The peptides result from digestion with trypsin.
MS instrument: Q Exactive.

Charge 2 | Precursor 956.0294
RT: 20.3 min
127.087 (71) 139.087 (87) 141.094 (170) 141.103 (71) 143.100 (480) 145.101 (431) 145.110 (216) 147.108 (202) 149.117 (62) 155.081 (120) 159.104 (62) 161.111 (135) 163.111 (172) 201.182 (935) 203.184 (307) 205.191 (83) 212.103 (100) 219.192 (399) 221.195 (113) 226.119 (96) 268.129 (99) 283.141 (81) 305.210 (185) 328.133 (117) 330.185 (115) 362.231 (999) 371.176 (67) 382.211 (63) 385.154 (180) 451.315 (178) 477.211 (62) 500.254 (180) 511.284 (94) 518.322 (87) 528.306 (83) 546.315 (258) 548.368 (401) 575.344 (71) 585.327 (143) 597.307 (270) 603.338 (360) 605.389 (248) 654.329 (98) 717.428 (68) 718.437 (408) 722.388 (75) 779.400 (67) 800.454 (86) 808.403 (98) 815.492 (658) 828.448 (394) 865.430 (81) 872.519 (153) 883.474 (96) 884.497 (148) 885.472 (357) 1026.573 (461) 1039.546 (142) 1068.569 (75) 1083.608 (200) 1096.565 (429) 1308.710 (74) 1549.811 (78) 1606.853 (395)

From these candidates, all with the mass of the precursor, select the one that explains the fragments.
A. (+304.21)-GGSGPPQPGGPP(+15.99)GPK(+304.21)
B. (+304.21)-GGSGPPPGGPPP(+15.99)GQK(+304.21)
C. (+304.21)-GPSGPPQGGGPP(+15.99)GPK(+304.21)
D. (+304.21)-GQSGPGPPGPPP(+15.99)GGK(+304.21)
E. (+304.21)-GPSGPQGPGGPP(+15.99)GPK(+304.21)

Answer: E, (+304.21)-GPSGPQGPGGPP(+15.99)GPK(+304.21).

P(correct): 0.90
Marked peaks: 127.087 [int GP-CO]; 155.081 [int GP]; 212.103 [int GPG]; 226.119 [int PQ]; 268.129 [int GPP(+15.99)]; 283.141 [int GPQ]; 305.210 [cleaved tag]; 362.231 [b1]; 451.315 [y1]; 518.322 [a3]; 528.306 [b3-H2O]; 546.315 [b3]; 548.368 [y2]; 575.344 [a4]; 585.327 [b4-H2O]; 603.338 [b4]; 605.389 [y3]; 718.437 [y4]; 800.454 [a6]; 815.492 [y5]; 828.448 [b6]; 872.519 [y6]; 885.472 [b7]; 1026.573 [y8]; 1039.546 [b9]; 1068.569 [a10]; 1083.608 [y9]; 1096.565 [b10]; 1308.710 [y11]; 1549.811 [y14]